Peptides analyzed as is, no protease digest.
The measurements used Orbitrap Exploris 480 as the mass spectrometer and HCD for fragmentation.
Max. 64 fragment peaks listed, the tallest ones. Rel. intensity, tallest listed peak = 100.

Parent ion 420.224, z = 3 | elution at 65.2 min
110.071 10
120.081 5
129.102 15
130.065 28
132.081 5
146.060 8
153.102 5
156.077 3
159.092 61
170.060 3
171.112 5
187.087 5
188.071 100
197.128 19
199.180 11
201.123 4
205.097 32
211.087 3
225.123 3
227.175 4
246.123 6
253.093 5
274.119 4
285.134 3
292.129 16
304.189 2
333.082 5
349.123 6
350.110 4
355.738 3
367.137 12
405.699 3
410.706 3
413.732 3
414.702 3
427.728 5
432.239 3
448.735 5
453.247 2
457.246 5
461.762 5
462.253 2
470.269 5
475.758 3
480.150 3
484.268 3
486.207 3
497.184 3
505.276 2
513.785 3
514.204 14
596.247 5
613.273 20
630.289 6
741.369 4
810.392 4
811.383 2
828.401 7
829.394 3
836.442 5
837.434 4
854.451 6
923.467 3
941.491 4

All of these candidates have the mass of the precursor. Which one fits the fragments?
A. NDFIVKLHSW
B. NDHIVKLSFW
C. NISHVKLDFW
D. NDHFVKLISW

D, NDHFVKLISW. Tally of matched b and y ions: 3 for A, 2 for B, 1 for C and 9 for D.

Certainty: almost certain
Explained peaks: 205.097 (y1) | 292.129 (y2) | 367.137 (b3) | 514.204 (b4) | 613.273 (b5) | 741.369 (b6) | 854.451 (b7) | 427.728 (b7^2) | 484.268 (b8^2) | 187.087 (y1-H2O) | 274.119 (y2-H2O) | 349.123 (b3-H2O) | 350.110 (b3-NH3) | 596.247 (b5-NH3) | 836.442 (b7-H2O) | 475.758 (b8-NH3^2) | 486.207 (a4) | 199.180 (int(LI-CO)) | 201.123 (int(IS)) | 227.175 (int(LI)) | 253.093 (int(DH)) | 285.134 (int(HF)) | 110.071 (H immonium) | 120.081 (F immonium) | 159.092 (W immonium)